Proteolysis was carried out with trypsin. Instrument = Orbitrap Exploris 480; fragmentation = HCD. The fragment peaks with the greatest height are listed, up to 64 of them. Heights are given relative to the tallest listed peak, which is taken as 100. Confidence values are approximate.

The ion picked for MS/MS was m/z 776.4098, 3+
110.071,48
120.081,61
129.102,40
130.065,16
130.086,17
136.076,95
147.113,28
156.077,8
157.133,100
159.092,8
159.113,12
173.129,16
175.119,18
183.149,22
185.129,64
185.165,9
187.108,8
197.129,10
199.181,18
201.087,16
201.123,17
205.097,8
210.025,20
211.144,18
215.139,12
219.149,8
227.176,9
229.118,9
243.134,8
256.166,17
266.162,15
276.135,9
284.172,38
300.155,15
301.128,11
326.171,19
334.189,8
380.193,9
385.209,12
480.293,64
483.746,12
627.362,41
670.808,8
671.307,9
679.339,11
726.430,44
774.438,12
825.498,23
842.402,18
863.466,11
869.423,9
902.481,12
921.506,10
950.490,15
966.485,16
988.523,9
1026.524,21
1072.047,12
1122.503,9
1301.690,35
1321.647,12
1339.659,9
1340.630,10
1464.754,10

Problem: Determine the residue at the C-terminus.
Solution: That is lysine (K).

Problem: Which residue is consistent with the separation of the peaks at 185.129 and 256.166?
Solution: Gap 71.037: alanine (A), residue mass 71.037.

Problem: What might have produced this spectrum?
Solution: ALAEVLEHYPDTYVVFPVHK
Conf.: 99%

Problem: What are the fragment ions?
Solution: 157.133 [a(2)], 136.076 [imm. Y], 480.293 [y(4)], 185.129 [b(2)], 120.081 [imm. F], 110.071 [imm. H], 726.430 [y(6)], 627.362 [y(5)], 129.102 [y(1)-18], 284.172 [y(2)], 1301.690 [y(11)], 147.113 [y(1)], 825.498 [y(7)], 1026.524 [b(9)], 130.086 [y(1)-17], 256.166 [b(3)], 201.123 [internal EV-28], 201.087 [internal AE], 266.162 [y(2)-18], 300.155 [internal AEV], 385.209 [b(4)], 1072.047 [y(18)(2+)], 215.139 [internal LE-28], 1321.647 [b(12)-18], 863.466 [b(8)], 301.128 [internal HY], 1464.754 [y(12)], 197.129 [internal PV], 229.118 [internal EV], 1339.659 [b(12)], 380.193 [internal LEH], 243.134 [internal LE], 334.189 [internal PVH]

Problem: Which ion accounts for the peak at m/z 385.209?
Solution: Peak m/z 385.209 -> b(4): the first 4 residues (ALAE), charge 1+.